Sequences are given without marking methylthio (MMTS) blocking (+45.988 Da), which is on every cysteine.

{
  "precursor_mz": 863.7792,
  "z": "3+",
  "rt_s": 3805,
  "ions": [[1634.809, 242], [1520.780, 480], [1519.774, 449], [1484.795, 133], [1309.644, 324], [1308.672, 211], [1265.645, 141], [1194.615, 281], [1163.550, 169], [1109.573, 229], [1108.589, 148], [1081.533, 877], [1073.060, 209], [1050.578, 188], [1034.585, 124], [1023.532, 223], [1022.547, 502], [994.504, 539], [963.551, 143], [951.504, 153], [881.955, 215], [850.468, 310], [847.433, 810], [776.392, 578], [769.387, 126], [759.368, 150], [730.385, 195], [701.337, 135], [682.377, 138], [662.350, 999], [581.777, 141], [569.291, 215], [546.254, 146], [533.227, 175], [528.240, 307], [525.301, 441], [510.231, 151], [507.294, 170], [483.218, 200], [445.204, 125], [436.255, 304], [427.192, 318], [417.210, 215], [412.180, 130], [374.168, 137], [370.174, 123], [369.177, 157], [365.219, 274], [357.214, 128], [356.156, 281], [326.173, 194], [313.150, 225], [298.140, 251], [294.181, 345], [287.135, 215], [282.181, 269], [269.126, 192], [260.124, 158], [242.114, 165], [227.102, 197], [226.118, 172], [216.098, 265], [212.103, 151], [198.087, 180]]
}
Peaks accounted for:
- y2, 294.181
- y3, 365.219
- y4, 436.255
- y6, 662.350
- y7, 776.392
- y8, 847.433
- y9, 994.504
- y10, 1081.533
- y11, 1194.615
- y12, 1309.644
- y14, 1519.774
- y15, 1634.809
- y16++, 881.955
- y19++, 1022.547
- y20++, 1073.060
- y21++, 1108.589
- b3, 287.135
- b4, 374.168
- b5, 445.204
- b6, 546.254
- y7-NH3, 759.368
- b3-H2O, 269.126
- b4-H2O, 356.156
- b5-H2O, 427.192
- b6-H2O, 528.240
- a5, 417.210
- internal-SQ-H2O, 198.087
- internal-NP, 212.103
- internal-SQ, 216.098
- internal-PE, 227.102
- internal-SAT-H2O, 242.114
- internal-SAT, 260.124
- internal-PAI, 282.181
- internal-PEA, 298.140
- internal-DPL, 326.173
- internal-IKD, 357.214
- internal-PEAA, 369.177
- internal-PAIKD, 525.301
- y14 13C, 1520.780
First choice: ASQSATPAIKDPLDLSFANPEAAFK
Conf.: 99%
Modified residues: none
Intensity explained: 74%
Bond coverage: 17 of 24
Specificity: one end was not made by the enzyme
Stretches of unproven order: A1-Q3, P7-I9, P12-L13, P20-E21, F24-K25

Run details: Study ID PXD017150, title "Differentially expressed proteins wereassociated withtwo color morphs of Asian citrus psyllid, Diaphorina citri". The sample was prepared from Diaphorina citri. enzyme=trypsin. The data come from Q Exactive.